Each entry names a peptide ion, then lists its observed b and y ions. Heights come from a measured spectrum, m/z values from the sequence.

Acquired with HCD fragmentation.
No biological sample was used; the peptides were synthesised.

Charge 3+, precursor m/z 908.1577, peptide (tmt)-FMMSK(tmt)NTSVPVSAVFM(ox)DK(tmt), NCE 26
1484.80, 4 b9
1238.67, 23 y9
1174.10, 11 b17^2
1173.62, 5 y17^2
1043.07, 6 b15^2
1042.54, 5 y7
969.53, 18 b14^2
920.00, 12 b13^2
884.47, 20 y5
840.96, 17 b11^2
791.43, 4 b10^2
785.41, 12 y4
742.90, 100 b9^2
693.37, 22 b8^2
669.37, 2 y10^2
649.85, 7 b7^2
639.32, 2 b3
638.34, 5 y3
619.84, 13 y9^2
599.33, 2 b6^2
508.28, 2 b2
491.30, 6 y2
377.24, 2 b1
376.28, 25 y1

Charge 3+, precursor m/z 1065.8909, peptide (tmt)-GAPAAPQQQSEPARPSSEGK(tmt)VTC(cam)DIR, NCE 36
1577.82, 4 y12
1511.28, 5 b25^2
1455.24, 47 y25^2
1454.73, 38 b24^2
1419.72, 23 y24^2
1371.20, 3 y23^2
1335.68, 5 y22^2
1300.16, 17 y21^2
1294.66, 9 b11
1266.68, 4 b21^2
1187.60, 2 y19^2
1177.66, 6 y8
1123.57, 3 y18^2
1059.54, 3 y17^2
1010.01, 5 b18^2
951.51, 25 y15^2
950.53, 2 b8
822.47, 2 b7
809.93, 6 b14^2
664.31, 3 y5
597.36, 27 b5
526.32, 13 b4
455.28, 3 b3
358.23, 34 b2
288.20, 100 y2
287.19, 12 b1
175.12, 14 y1

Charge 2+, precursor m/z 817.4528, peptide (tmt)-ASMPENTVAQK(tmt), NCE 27
1333.70, 15 y10
1258.63, 10 b10
1246.67, 12 y9
1130.57, 10 b9
1115.63, 79 y8
1059.53, 17 b8
1018.57, 6 y7
960.47, 12 b7
889.53, 9 y6
859.42, 5 b6
775.49, 8 y5
745.38, 12 b5
674.44, 8 y4
575.37, 33 y3
558.32, 11 y8^2
519.28, 100 b3
504.33, 20 y2
388.24, 25 b2
376.28, 25 y1
301.21, 25 b1

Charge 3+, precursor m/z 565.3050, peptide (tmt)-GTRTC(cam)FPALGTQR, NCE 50
1150.57, 4 y10
1120.58, 5 b8
1049.54, 10 b7
952.49, 5 b6
889.49, 7 y8
805.42, 3 b5
760.40, 30 b12^2
742.42, 45 y7
645.84, 2 b10^2
645.39, 33 b4
617.33, 2 b9^2
574.33, 19 y5
560.79, 23 b8^2
544.34, 4 b3
525.27, 35 b7^2
476.75, 21 b6^2
461.25, 24 y4
445.25, 3 y8^2
404.23, 6 y3
403.21, 22 b5^2
388.24, 21 b2
323.20, 6 b4^2
303.18, 12 y2
287.19, 20 b1
272.67, 15 b3^2
175.12, 100 y1

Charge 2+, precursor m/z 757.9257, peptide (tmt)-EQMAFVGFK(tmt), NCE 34
1156.64, 14 y8
1028.58, 17 y7
992.51, 17 b7
935.49, 40 b6
897.54, 38 y6
836.42, 67 b5
826.50, 39 y5
689.35, 65 b4
679.43, 48 y4
618.31, 54 b3
580.37, 100 y3
523.34, 21 y2
487.27, 62 b2
376.28, 61 y1
359.21, 61 b1

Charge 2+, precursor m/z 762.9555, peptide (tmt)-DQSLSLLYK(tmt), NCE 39
1180.71, 15 y8
1149.64, 23 b8
1052.66, 22 y7
986.57, 64 b7
965.62, 19 y6
873.49, 66 b6
852.54, 53 y5
765.51, 33 y4
760.40, 78 b5
673.37, 47 b4
652.42, 59 y3
560.29, 51 b3
539.34, 91 y2
473.26, 42 b2
376.28, 100 y1
345.20, 83 b1

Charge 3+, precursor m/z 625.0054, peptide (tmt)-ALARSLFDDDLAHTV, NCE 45
1333.69, 6 b10
1218.67, 2 b9
1103.64, 2 b8
759.41, 3 b12^2
723.89, 9 b11^2
667.35, 100 b10^2
609.84, 23 b9^2
552.32, 23 b8^2
494.81, 3 b7^2
485.33, 4 b3
421.28, 2 b6^2
414.29, 7 b2
364.73, 1 b5^2
321.22, 5 b4^2
301.21, 7 b1
219.13, 4 y2
118.09, 2 y1
110.07, 95 Imm-H

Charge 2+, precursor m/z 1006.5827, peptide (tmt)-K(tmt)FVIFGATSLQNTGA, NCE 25
1651.00, 6 b11
1522.94, 10 b10
1409.86, 8 b9
1322.82, 10 b8
1221.78, 12 b7
1179.60, 3 y12
1150.74, 5 b6
1093.72, 14 b5
1066.52, 7 y11
962.06, 30 b14^2
946.65, 22 b4
933.55, 90 b13^2
883.02, 82 b12^2
833.56, 14 b3
826.00, 100 b11^2
791.39, 5 y8
761.97, 28 b10^2
734.50, 5 b2
705.43, 27 b9^2
690.34, 4 y7
661.92, 14 b8^2
611.39, 8 b7^2
603.31, 6 y6
587.43, 9 b1
490.23, 20 y5
362.17, 12 y4
248.12, 4 y3

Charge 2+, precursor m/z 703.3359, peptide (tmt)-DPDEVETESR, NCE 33
1231.55, 4 b9
1144.52, 19 b8
1061.47, 60 y9
1015.48, 5 b7
964.42, 1 y8
914.43, 15 b6
849.39, 24 y7
785.39, 11 b5
720.35, 12 y6
686.32, 18 b4
621.28, 3 y5
557.28, 32 b3
531.24, 2 y9^2
492.24, 20 y4
391.19, 2 y3
345.20, 100 b1
262.15, 64 y2
175.12, 15 y1